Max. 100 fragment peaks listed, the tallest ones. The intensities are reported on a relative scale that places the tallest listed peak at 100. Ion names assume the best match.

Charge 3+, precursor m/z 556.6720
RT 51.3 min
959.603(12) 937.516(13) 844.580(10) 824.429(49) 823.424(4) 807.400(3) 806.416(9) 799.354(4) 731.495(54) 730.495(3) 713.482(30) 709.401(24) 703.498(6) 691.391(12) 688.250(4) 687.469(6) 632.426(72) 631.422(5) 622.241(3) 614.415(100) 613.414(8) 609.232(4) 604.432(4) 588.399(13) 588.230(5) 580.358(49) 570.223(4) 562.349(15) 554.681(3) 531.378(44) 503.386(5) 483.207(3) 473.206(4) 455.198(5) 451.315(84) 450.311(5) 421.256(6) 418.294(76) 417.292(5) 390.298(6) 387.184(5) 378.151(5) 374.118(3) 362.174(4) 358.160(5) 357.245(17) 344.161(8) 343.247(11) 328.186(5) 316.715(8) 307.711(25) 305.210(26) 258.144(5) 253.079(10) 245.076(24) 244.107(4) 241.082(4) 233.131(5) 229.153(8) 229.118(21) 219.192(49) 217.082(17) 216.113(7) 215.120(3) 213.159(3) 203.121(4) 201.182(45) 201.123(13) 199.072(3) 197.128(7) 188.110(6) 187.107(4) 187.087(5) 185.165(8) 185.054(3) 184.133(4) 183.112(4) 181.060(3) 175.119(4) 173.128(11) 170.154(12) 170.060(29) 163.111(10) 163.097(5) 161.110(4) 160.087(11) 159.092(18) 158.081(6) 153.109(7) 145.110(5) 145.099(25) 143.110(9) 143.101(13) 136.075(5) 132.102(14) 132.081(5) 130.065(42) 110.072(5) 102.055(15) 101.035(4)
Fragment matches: 102.055 [Imm-E]; 173.128 [int(TV-CO)]; 183.112 [int(TV-H2O)]; 185.165 [int(VI-CO)]; 201.123 [int(TV)]; 213.159 [int(VI)]; 217.082 [int(DE-CO)]; 229.118 [int(ID)]; 245.076 [int(DE)]; 305.210 [whole tag]; 328.186 [int(VID)]; 358.160 [int(IDE)]; 374.118 [int(DEE)]; 390.298 [a1]; 418.294 [b1]; 451.315 [y1]; 503.386 [a2]; 531.378 [b2]; 562.349 [y2-H2O]; 580.358 [y2]; 604.432 [a3]; 614.415 [b3-H2O]; 632.426 [b3]; 691.391 [y3-H2O]; 703.498 [a4]; 709.401 [y3]; 713.482 [b4-H2O]; 731.495 [b4]; 806.416 [y4-H2O]; 807.400 [y4-NH3]; 824.429 [y4]; 844.580 [b5]; 937.516 [y5]; 959.603 [b6]
Interpretation: [iTRAQ8plex]-LLTVIDEEK[iTRAQ8plex] (near certain)
PTMs: an iTRAQ 8-plex tag on the N-terminus and an iTRAQ 8-plex tag on K9
Theoretical neutral mass: 1666.9967 Da
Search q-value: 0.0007
Source protein: SET and MYND domain-containing protein 4 (C7M84_007477, A0A423TC19)
Measured neutral mass: 1666.994 Da

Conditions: Sample from Penaeus vannamei. The sample was digested using trypsin. Instrument | Q Exactive HF.